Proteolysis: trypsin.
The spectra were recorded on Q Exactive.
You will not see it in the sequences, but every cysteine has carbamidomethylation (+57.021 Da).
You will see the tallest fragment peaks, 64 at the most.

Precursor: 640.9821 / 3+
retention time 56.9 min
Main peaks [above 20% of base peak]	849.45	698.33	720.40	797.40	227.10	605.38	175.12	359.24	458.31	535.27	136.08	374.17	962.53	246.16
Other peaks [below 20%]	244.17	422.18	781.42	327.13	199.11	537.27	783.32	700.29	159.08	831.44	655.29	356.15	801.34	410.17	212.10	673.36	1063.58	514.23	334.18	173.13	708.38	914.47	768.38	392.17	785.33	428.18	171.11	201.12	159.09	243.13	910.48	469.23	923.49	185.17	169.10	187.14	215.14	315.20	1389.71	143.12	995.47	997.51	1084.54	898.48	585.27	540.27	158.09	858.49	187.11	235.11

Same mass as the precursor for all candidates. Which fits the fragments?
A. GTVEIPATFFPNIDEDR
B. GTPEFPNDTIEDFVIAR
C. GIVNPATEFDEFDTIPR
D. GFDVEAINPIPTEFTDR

GTPEFPNDTIEDFVIAR, listed as B. Matched b and y ion counts: 2 for A, 11 for B, 2 for C and 1 for D.

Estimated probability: 99%
Peak annotations: y7 at 849.45; y6 at 720.40; y5 at 605.38; y1 at 175.12; y3 at 359.24; y4 at 458.31; internal PEF at 374.17; y8 at 962.53; y2 at 246.16; internal PND at 327.13; internal PEFPND at 700.29; b2 at 159.08; y7-H2O at 831.44; y9 at 1063.58; b5-H2O at 514.23; internal PNDT at 428.18; y12 at 1389.71; internal PEFPN at 585.27; y1-NH3 at 158.09
Further peaks fit a co-eluting peptide: YGLIEPPAGVDVFM(ox)VAPK, 3+, precursor 640.34. Ions: y2 at 244.17; y3 at 315.20; b3 at 334.18; b6 at 673.36; y6 at 708.38